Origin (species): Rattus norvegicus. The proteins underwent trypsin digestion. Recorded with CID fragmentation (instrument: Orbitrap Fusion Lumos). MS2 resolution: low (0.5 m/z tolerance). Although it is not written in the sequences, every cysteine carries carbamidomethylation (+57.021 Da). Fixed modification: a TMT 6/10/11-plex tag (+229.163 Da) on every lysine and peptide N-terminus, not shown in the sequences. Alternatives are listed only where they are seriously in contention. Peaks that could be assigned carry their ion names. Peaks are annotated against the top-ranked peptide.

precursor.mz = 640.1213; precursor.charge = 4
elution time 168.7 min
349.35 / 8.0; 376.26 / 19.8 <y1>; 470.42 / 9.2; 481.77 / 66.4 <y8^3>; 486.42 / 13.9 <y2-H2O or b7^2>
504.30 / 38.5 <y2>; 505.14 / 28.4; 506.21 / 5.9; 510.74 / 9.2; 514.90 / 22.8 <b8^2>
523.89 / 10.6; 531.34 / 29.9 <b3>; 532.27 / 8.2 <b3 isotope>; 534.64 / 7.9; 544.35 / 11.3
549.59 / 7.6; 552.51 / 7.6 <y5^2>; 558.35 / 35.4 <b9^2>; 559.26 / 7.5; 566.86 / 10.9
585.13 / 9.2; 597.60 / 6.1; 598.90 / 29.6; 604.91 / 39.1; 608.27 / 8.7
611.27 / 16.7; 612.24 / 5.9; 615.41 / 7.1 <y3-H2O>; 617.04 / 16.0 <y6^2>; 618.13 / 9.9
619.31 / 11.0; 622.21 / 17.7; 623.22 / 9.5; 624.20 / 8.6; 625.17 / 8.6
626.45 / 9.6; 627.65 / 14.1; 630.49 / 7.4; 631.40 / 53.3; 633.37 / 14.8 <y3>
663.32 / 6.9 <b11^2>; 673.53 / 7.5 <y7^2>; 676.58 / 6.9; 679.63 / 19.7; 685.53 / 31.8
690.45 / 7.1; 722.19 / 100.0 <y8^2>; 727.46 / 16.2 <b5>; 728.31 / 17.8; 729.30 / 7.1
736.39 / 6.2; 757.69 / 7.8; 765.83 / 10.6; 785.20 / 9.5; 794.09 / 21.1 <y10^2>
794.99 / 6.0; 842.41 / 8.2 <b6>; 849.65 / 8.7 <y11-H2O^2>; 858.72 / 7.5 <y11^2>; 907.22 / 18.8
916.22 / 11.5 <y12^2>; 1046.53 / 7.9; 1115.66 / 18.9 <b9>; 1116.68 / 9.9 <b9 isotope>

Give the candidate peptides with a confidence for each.
1. STLPVDEGSPLEKLEQK [near certain]

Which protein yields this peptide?
Microtubule-associated protein 4 (Map4, Q5M7W5), residues 610 to 626.

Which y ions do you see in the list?
y1, y2, y3, y5, y6, y7, y8, y10, y11 and y12.

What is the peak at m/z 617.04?
It is y6^2 at m/z 617.04: the last 6 residues (EKLEQK), charge 2+.